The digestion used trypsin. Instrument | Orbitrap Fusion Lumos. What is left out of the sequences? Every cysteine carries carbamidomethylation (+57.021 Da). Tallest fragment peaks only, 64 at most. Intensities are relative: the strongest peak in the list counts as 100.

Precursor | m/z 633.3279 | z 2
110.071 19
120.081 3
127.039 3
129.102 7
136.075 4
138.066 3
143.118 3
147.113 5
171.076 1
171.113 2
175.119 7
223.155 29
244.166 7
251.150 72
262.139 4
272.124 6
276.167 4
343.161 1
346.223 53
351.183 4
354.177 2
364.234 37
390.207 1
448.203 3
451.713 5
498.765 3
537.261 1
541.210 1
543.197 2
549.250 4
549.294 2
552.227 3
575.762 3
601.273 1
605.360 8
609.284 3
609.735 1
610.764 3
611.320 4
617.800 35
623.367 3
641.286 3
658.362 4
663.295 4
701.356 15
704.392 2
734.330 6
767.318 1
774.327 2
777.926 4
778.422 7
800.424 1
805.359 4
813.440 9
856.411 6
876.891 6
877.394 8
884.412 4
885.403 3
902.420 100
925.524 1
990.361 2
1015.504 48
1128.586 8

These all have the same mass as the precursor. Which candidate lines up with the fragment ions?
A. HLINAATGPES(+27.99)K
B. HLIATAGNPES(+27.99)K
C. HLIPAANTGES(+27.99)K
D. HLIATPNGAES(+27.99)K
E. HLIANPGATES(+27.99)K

Chosen: C (HLIPAANTGES(+27.99)K). Matched fragment ions of the b and y series: 9 for A, 9 for B, 12 for C, 8 for D and 8 for E.

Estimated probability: 0.90
Peak assignments: {"902.420": "y9+", "251.150": "b2+", "346.223": "b3-H2O+", "1015.504": "y10+", "364.234": "b3+", "223.155": "a2+", "110.071": "imm. H", "1128.586": "y11+", "129.102": "y1-H2O+", "734.330": "y7+", "147.113": "y1+", "451.713": "y9++", "549.250": "y5+", "884.412": "y9-H2O+", "262.139": "y2+", "663.295": "y6+", "448.203": "y4+", "354.177": "PAAN internal"}